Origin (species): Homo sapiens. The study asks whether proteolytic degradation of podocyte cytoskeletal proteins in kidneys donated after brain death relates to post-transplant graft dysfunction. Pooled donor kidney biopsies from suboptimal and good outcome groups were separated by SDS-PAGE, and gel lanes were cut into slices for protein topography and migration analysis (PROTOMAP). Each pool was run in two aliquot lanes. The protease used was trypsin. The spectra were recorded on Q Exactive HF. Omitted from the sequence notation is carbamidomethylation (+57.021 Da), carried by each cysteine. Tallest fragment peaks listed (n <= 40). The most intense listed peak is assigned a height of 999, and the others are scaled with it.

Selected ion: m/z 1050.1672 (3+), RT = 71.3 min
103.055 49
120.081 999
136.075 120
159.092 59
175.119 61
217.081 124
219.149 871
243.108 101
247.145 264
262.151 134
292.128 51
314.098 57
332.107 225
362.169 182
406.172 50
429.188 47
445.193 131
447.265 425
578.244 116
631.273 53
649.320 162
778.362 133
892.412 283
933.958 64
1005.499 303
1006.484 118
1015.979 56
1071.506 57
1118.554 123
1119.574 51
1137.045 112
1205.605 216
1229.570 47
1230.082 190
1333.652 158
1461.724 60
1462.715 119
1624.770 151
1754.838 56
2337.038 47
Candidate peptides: {"FVDTDIWNQYLEYQQSLLNESDGKSR": "99%"}
Chemical formula: C139H206N36O48 | Precursor error: +0.4 ppm | Bonds covered: 17 of 25 | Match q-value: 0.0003 | Neutral mass: 3147.480 Da
Annotation:
| m/z | ion |
|---|---|
| 120.08 | immonium F |
| 219.15 | a2 |
| 447.27 | y4 |
| 1005.50 | y9 |
| 892.41 | y8 |
| 247.15 | b2 |
| 332.11 | internal-DTD |
| 1205.61 | y11 |
| 362.17 | b3 |
| 649.32 | y6 |
| 1333.65 | y12 |
| 1624.77 | y14 |
| 262.15 | y2 |
| 778.36 | y7 |
| 445.19 | internal-DTDI |
| 217.08 | internal-DT |
| 1118.55 | y10 |
| 136.08 | immonium Y |
| 1006.48 | y17-H2O++ |
| 578.24 | b5 |
| 243.11 | internal-NQ |
| 933.96 | y16++ |
| 175.12 | y1 |
| 1461.72 | y13 |
| 159.09 | immonium W |
| 314.10 | internal-DTD-H2O |
| 292.13 | internal-QY |
| 406.17 | internal-NQY |
| 429.19 | internal-WNQ |
| 1229.57 | y20++ |